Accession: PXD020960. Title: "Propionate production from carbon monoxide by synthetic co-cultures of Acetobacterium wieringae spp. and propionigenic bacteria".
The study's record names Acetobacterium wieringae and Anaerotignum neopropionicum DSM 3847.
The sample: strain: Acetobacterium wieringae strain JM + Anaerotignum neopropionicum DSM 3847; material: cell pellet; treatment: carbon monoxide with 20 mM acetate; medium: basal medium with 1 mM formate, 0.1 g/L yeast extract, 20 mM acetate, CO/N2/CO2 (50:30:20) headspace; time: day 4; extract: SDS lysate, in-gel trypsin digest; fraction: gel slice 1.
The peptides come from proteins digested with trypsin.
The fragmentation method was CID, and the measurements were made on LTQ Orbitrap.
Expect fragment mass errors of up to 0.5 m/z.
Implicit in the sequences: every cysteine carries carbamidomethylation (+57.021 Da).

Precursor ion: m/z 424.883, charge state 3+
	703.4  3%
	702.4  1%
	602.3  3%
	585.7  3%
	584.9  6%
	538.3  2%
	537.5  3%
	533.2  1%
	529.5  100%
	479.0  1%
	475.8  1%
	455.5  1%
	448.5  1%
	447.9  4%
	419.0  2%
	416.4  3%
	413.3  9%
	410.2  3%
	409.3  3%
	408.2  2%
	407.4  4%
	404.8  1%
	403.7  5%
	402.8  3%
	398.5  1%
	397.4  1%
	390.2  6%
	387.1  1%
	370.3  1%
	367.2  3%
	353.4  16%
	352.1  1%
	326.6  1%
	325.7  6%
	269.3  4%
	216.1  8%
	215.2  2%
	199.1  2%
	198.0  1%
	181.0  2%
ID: SQYDEIPHKR [confident, 99%]
Molecular formula: C55H85N17O18
Share of listed intensity explained: 64%
Cleavages seen: 4 of 9
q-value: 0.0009
Observed mass: 1271.627 Da
Peak labels: 529.5 (y8^2+); 353.4 (y8^3+); 216.1 (b2); 325.7 (y5^2+); 447.9 (y7^2+); 269.3 (y4^2+); 537.5 (y4); 199.1 (b2-NH3)